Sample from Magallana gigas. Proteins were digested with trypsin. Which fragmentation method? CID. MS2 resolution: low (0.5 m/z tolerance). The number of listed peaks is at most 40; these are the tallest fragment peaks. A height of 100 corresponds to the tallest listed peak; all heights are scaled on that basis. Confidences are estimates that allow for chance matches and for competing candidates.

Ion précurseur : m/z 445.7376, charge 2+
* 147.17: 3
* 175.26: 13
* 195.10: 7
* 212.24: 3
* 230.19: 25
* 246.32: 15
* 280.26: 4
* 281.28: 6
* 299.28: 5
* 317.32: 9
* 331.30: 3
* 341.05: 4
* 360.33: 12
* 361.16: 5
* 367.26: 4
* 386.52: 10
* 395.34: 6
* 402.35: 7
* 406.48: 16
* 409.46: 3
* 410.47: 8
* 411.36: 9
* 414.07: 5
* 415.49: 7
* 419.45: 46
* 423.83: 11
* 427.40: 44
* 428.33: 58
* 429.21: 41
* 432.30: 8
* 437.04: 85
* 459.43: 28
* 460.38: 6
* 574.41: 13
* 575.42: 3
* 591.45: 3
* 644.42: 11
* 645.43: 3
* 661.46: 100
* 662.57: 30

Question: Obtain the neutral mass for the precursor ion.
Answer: 889.461 Da = 2 × (m/z − 1.00728).

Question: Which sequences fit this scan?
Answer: TQSDVGKR (confident)

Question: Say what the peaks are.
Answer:
y1	175.26
b2-H2O	212.24
b2	230.19
b3-H2O	299.28
b3	317.32
y6++	331.30
y3	360.33
y7-H2O++	386.52
y7++	395.34
b4	432.30
precursor-H2O++	437.04
y4	459.43
y4 isotope	460.38
y5	574.41
y5 isotope	575.42
y6-NH3	644.42
y6-NH3 isotope	645.43
y6	661.46
y6 isotope	662.57

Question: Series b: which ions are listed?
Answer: b2, b3 and b4.

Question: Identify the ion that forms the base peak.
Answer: The peak at m/z 661.46 is the ion y6, which here means the last 6 residues (SDVGKR), charge 1+.

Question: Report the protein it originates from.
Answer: Tektin (A0A8W8II07), residues 190 to 197 (other genes whose proteins hold it: 4).